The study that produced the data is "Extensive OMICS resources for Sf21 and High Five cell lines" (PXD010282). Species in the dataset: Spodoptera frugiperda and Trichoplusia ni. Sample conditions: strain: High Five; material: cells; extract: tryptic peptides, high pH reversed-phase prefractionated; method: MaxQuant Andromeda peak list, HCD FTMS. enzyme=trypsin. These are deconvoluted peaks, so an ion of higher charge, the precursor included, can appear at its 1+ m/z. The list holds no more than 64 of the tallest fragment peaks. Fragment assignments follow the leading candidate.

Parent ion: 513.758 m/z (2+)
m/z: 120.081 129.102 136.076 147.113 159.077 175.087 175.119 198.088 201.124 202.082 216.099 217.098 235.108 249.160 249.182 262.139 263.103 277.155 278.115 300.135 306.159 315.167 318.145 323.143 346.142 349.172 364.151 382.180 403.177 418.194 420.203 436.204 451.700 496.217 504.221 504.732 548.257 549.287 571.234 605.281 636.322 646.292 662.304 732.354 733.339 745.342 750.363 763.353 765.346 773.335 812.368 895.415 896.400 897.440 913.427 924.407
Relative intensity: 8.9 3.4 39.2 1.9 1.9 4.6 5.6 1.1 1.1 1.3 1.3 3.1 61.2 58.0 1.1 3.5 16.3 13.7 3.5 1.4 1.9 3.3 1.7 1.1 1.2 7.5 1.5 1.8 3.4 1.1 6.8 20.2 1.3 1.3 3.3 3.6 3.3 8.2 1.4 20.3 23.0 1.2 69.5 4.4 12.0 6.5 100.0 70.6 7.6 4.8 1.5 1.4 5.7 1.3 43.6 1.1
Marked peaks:
m/z 129.102: y(1)-H2O
m/z 136.076: imm Y
m/z 147.113: y(1)
m/z 201.124: SL internal
m/z 202.082: NS internal
m/z 249.160: a(2)
m/z 262.139: y(2)
m/z 277.155: b(2)
m/z 278.115: YN internal
m/z 315.167: NSL internal
m/z 349.172: y(3)
m/z 418.194: y(4)-H2O
m/z 436.204: y(4)
m/z 549.287: y(5)
m/z 636.322: y(6)
m/z 732.354: y(7)-H2O
m/z 733.339: y(7)-NH3
m/z 750.363: y(7)
m/z 895.415: y(8)-H2O
m/z 896.400: y(8)-NH3
m/z 913.427: y(8)
Possible peptides: {"LYNSLSSDK": "very high"}
Modifications: none
Theoretical neutral mass: 1025.5029 Da
Share of listed intensity explained: 52%